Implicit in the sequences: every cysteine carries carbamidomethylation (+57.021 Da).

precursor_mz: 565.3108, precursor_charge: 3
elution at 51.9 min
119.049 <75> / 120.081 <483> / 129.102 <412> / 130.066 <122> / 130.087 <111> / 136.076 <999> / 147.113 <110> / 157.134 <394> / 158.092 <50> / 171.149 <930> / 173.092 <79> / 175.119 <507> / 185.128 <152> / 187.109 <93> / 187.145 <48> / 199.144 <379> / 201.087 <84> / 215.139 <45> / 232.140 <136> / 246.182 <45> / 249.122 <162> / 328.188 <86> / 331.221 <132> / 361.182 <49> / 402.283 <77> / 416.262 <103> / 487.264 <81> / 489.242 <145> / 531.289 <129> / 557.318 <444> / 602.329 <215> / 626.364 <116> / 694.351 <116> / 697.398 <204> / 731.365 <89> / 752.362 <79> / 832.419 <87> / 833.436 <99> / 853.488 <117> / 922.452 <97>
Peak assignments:
- 175.119: y1
- 331.221: y2
- 557.318: y4
- 199.144: b2
- 328.188: b3
- 158.092: y1-NH3
- 752.362: y6-NH3
- 171.149: a2
Potential peptides:
- VVEALTAAGLPDPERR: fairly high
Elemental formula: C73H124N22O24
Mass error: -3.1 ppm
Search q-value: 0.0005
Observed mass: 1692.911 Da
Order not shown by the fragments: A4-D12, P13-E14
Probably mixed in: DRVALAAYTEIQEGR (3+), giving y2 232.140, y3 361.182, y4 489.242, y5 602.329, b6 626.364, b7 697.398, y7 832.419

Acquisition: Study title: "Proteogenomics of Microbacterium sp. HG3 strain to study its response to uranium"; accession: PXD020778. Material from Microbacterium sp. was analysed. Sample details: strain: HG3. Digestion enzyme: trypsin. The mass spectrometer was Q Exactive HF.